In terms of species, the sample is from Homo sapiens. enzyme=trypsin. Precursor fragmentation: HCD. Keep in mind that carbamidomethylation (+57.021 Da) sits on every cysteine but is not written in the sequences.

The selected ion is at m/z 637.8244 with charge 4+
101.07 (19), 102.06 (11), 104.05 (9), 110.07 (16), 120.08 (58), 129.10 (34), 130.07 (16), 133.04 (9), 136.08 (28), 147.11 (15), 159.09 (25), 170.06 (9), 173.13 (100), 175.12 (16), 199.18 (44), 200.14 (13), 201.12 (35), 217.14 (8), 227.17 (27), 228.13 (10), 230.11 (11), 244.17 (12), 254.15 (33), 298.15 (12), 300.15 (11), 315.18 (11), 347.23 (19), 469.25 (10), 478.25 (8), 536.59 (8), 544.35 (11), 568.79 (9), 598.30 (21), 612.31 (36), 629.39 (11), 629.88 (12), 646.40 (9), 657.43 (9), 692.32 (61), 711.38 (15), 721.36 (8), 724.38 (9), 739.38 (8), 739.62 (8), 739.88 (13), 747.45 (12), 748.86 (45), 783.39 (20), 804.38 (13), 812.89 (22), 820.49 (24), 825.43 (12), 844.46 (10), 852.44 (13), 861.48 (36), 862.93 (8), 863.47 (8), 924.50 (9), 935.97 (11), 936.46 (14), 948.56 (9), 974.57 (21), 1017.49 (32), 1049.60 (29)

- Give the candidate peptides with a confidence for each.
  TVWKYFVQLCSALEHMHSRR (prob. 99%)

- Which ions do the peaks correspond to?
  a2 at 173.13 | y11²⁺ at 692.32 | imm F at 120.08 | y12²⁺ at 748.86 | y10²⁺ at 612.31 | b2 at 201.12 | y16²⁺ at 1017.49 | imm Y at 136.08 | imm W at 159.09 | y13²⁺ at 812.89 | y18³⁺ at 783.39 | imm Q at 101.07 | imm H at 110.07 | y1 at 175.12 | internal-VQ-CO at 200.14 | y13-NH3²⁺ at 804.38 | b6 at 825.43 | imm E at 102.06 | y15²⁺ at 935.97 | internal-WK at 315.18 | internal-VQ at 228.13 | b7 at 924.50 | y9²⁺ at 568.79 | imm M at 104.05 | imm C(cam) at 133.04 | y17³⁺ at 721.36

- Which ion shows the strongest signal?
  m/z 173.13 represents a2, namely the first 2 residues (TV), charge 1+, minus CO.

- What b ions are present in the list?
  b2, b6 and b7.